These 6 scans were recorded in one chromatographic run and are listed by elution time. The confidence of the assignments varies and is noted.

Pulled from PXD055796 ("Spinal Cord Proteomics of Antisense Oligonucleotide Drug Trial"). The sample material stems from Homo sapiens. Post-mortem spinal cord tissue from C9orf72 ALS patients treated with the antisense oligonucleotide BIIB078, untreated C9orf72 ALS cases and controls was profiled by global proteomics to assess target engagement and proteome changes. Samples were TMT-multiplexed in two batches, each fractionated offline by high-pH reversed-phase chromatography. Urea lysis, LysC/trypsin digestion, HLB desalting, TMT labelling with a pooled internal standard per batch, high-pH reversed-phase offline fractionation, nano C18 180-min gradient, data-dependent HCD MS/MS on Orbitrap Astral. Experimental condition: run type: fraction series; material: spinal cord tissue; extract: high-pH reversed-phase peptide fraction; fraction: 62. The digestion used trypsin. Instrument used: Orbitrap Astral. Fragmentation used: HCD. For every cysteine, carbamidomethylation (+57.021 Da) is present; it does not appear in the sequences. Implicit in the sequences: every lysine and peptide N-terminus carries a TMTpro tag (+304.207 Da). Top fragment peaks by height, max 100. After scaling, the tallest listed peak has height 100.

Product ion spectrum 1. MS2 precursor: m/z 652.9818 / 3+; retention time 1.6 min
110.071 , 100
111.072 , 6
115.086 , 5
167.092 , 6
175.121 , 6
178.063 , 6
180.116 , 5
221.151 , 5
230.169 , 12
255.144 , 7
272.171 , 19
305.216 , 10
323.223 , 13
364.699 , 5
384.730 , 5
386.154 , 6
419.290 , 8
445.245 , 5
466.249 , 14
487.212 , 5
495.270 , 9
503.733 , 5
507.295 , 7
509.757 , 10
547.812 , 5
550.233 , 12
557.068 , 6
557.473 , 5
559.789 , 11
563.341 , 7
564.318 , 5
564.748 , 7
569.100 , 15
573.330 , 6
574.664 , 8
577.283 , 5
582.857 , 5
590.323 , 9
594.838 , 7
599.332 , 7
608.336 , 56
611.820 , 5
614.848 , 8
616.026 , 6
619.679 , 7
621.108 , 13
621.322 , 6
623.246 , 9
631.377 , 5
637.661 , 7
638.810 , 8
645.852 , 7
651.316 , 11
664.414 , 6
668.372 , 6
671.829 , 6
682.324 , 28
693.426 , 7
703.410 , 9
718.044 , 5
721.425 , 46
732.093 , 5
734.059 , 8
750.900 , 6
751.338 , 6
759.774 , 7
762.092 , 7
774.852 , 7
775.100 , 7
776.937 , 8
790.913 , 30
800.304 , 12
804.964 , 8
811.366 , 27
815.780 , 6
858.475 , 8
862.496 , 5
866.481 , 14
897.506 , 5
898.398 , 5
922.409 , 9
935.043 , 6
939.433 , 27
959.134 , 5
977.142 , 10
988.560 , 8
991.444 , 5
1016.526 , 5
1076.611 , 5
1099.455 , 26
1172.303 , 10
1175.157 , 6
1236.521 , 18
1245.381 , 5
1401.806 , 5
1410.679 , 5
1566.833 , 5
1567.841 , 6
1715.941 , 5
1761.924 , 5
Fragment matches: 175.121 -> y1 +R; 272.171 -> y2 +P; 466.249 -> y4 +GH; 682.324 -> y6 +SE; 811.366 -> y7 +E; 939.433 -> y8 +Q; 1099.455 -> y9 +C; 550.233 -> y9^2; 1236.521 -> y10 +H; 507.295 -> b2 +MA; 608.336 -> b3 +T; 721.425 -> b4 +L; 858.475 -> b5 +H; 509.757 -> b6^2 +C; 774.852 -> b11^2; 255.144 -> y2-NH3; 577.283 -> y5-H2O; 922.409 -> y8-NH3; 590.323 -> b3-H2O; 703.410 -> b4-H2O; 693.426 -> a4; 110.071 -> H immonium; 111.072 -> H immonium M+1
Shortlist: {"MATLHCQESEGHPR": "99%"}
Calculated mass: 1955.9267 Da
Taxon: Homo sapiens
Order taken from the database: M1-A2, S9-E10

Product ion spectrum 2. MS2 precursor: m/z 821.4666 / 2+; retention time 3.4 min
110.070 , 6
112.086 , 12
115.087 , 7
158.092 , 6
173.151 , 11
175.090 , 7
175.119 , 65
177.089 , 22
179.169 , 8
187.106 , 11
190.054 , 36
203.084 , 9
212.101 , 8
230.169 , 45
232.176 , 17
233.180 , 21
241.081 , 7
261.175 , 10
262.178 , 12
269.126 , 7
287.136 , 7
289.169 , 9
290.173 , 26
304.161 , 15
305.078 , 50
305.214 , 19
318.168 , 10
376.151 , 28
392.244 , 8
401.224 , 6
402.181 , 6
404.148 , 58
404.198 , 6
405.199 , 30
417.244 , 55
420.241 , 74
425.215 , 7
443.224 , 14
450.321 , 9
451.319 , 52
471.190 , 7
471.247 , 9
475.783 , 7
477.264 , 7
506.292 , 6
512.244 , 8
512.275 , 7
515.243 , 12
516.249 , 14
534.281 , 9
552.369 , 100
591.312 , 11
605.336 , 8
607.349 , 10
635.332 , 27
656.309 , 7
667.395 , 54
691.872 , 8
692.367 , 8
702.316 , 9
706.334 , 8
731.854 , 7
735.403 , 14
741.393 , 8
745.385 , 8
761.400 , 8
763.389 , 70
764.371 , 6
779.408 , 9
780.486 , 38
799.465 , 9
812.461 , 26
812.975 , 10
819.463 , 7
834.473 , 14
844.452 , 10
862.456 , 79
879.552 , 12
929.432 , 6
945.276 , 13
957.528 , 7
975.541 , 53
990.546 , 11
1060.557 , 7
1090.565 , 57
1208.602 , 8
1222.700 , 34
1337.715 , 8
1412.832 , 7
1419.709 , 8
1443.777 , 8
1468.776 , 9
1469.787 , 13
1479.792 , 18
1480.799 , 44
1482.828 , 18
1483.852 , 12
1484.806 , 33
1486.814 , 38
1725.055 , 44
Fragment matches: 451.319 -> y1 +K; 552.369 -> y2 +T; 667.395 -> y3 +D; 780.486 -> y4 +I; 879.552 -> y5 +V; 1222.700 -> y9; 420.241 -> b1 +D; 477.264 -> b2 +G; 534.281 -> b3 +G; 635.332 -> b4 +T; 763.389 -> b5 +Q; 862.456 -> b6 +V; 975.541 -> b7 +I; 1090.565 -> b8 +D; 745.385 -> b5-H2O; 844.452 -> b6-H2O; 957.528 -> b7-H2O; 392.244 -> a1; 506.292 -> a3; 812.461 -> p-H2O^2; 269.126 -> internal GTQ-H2O; 287.136 -> internal GTQ; 305.214 -> tag ion
Shortlist: {"DGGTQVIDTK": "99%"}
Calculated mass: 1640.9230 Da
Taxon: Homo sapiens
Order taken from the database: none

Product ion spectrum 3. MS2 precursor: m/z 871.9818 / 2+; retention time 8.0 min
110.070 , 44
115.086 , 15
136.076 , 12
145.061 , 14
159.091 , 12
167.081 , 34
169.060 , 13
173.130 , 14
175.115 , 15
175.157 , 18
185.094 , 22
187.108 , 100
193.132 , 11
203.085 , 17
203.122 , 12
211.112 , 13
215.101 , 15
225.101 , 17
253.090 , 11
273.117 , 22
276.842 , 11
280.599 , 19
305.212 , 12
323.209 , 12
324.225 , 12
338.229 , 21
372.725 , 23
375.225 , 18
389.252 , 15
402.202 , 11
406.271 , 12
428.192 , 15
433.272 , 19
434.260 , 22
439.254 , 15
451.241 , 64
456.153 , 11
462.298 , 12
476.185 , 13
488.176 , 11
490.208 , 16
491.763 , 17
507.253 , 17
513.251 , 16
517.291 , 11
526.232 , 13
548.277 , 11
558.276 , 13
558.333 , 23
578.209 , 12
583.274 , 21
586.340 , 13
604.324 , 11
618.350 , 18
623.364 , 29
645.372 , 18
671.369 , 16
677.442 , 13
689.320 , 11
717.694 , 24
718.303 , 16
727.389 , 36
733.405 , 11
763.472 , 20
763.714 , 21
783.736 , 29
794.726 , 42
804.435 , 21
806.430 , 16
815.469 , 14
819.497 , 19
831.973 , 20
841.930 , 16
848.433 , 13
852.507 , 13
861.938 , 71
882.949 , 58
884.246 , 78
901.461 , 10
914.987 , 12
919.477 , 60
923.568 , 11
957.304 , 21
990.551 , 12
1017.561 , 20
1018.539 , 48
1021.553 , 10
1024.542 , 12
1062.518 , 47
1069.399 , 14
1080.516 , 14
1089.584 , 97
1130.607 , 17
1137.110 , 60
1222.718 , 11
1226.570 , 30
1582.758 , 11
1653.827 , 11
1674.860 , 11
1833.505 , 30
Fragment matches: 187.108 -> y2 +PA; 433.272 -> b1 +Q; 618.350 -> b3 +GQ; 848.433 -> b5 +ET; 919.477 -> b6 +A; 1018.539 -> b7 +V; 1089.584 -> b8 +A; 901.461 -> b6-H2O; 462.298 -> a2; 990.551 -> a7; 305.212 -> tag ion
Shortlist: {"QGQETAVAPSLVAPA": "98%"}
Calculated mass: 1741.9535 Da
Taxon: Homo sapiens
Order taken from the database: G2-Q3, E4-T5, P9-A13, P14-A15

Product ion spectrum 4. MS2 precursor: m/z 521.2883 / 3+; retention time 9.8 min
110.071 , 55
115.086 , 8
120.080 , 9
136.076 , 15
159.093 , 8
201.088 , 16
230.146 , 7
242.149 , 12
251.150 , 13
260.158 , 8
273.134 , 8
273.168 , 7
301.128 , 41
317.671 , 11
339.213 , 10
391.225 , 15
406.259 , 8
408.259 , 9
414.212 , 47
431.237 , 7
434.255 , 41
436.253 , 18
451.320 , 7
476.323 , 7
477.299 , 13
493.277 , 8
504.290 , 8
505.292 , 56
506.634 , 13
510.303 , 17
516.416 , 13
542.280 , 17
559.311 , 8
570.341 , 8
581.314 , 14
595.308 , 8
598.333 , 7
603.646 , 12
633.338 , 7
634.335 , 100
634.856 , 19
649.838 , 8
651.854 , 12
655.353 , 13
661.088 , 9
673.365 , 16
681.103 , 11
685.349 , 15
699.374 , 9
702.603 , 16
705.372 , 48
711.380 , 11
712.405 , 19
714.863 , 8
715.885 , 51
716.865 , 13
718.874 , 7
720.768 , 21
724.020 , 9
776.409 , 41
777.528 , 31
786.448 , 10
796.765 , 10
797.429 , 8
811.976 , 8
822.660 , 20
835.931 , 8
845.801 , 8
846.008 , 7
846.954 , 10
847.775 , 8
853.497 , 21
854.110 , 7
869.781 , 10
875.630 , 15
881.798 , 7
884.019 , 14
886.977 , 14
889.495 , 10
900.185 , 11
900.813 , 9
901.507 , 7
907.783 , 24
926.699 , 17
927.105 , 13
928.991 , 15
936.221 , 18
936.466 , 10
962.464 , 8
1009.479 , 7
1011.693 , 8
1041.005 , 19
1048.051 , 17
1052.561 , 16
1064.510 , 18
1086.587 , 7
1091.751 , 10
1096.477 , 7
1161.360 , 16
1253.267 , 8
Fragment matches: 260.158 -> y2 +QL; 510.303 -> y4 +HL; 673.365 -> y5 +Y; 786.448 -> y6 +I; 434.255 -> b1 +E; 505.292 -> b2 +A; 634.335 -> b3 +E; 705.372 -> b4 +A; 776.409 -> b5 +A; 889.495 -> b6 +I; 1052.561 -> b7 +Y; 595.308 -> b8^2 +H; 651.854 -> b9^2 +L; 715.885 -> b10^2 +Q; 242.149 -> y2-H2O; 493.277 -> y4-NH3; 406.259 -> a1; 477.299 -> a2; 414.212 -> internal IYH; 110.071 -> H immonium; 136.076 -> Y immonium
Shortlist: {"EAEAAIYHLQL": "99%"}
Calculated mass: 1560.8472 Da
Taxon: Homo sapiens
Order taken from the database: none

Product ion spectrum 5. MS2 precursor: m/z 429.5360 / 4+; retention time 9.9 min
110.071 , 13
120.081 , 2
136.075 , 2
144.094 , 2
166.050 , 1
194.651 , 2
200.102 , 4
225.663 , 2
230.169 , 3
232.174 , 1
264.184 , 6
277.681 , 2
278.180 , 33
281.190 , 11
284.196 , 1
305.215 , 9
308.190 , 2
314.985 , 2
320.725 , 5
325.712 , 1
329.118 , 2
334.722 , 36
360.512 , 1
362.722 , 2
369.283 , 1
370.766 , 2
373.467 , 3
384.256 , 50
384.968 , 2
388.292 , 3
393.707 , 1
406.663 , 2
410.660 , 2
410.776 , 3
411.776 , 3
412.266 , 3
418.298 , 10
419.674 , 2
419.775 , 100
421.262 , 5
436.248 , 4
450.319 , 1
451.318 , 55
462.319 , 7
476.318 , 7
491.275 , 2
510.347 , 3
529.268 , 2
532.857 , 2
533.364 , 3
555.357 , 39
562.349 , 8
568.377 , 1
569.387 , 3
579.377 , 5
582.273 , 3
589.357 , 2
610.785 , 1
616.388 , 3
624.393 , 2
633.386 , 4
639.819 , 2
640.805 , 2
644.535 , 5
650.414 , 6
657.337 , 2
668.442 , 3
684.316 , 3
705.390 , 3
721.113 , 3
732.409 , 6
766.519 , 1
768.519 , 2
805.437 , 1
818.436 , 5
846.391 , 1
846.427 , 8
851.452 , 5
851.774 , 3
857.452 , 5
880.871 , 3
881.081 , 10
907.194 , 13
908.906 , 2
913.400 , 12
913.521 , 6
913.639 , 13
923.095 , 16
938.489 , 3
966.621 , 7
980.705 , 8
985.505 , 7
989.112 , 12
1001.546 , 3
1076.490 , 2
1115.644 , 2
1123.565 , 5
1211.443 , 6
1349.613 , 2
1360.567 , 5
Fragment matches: 451.318 -> y1 +K; 579.377 -> y2 +Q; 650.414 -> y3 +A; 325.712 -> y3^2; 418.298 -> b1 +L; 555.357 -> b2 +H; 278.180 -> b2^2; 668.442 -> b3 +I; 334.722 -> b3^2; 384.256 -> b4^2 +V; 419.775 -> b5^2 +A; 476.318 -> b6^2 +L; 532.857 -> b7^2 +I; 568.377 -> b8^2 +A; 562.349 -> y2-NH3; 633.386 -> y3-NH3; 410.776 -> b5-H2O^2; 200.102 -> internal AQ; 284.196 -> internal IVA; 110.071 -> H immonium; 305.215 -> tag ion
Shortlist: {"LHIVALIAQK with an M+1 precursor": "99%"}
Calculated mass: 1713.1162 Da
Taxon: Homo sapiens
Order taken from the database: none

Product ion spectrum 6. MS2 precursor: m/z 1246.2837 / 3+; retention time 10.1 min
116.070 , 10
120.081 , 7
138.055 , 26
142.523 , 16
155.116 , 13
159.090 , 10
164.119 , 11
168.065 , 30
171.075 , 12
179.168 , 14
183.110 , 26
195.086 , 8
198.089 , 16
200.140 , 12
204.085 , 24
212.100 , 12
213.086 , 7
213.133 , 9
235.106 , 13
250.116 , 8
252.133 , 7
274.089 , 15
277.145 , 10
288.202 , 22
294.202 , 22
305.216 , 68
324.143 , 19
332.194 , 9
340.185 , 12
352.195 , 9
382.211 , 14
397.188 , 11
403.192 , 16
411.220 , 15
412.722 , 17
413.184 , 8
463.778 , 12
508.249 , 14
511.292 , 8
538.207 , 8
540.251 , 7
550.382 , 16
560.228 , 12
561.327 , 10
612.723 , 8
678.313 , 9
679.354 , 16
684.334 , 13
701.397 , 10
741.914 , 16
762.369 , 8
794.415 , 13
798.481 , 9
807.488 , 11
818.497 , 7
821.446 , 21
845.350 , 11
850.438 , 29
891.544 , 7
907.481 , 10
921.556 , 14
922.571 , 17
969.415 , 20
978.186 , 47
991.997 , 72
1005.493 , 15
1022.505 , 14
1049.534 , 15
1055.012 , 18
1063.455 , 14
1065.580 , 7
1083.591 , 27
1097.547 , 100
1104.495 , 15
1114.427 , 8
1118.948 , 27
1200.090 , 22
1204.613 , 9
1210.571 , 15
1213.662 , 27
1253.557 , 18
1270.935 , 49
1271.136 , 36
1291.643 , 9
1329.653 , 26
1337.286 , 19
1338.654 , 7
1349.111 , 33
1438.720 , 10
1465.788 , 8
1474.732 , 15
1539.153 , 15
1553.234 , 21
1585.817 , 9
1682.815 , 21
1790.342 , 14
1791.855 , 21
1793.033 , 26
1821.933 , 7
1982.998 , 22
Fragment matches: 741.914 -> y11^2; 850.438 -> y13^2 +GC; 1982.998 -> y16 +GPE; 991.997 -> y16^2; 1200.090 -> y20^2; 561.327 -> b4; 907.481 -> b8; 1022.505 -> b9 +D; 1438.720 -> b13; 1065.580 -> y7-NH3; 1465.788 -> y11-NH3; 701.397 -> b6-H2O; 1204.613 -> b11-H2O
Shortlist: {"GAGAASSTDSLDTLSN[+0.9840]GPEGCMVAVATSRSEK with an M+1 precursor": "45%"}